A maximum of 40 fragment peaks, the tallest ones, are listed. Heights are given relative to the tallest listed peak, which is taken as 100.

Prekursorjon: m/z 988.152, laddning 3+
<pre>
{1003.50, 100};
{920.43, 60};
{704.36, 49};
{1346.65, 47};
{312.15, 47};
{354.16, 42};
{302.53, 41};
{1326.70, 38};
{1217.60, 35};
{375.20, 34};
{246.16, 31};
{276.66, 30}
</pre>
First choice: QELAASSLDAQFNQLEDVGELTEVEAR - 0.60
Measured neutral mass: 2961.434 Da
Peaks accounted for:
mz,ion
1003.50,y9
704.36,y6
1346.65,y12
354.16,b3-NH3
1217.60,y11
375.20,y3
246.16,y2

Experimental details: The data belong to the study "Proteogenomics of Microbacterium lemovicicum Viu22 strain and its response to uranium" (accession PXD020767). The sample comes from Microbacterium sp. LEw-1055. Sample details: strain: Viu22. The proteins were cleaved with trypsin. Analysis was carried out on Q Exactive HF.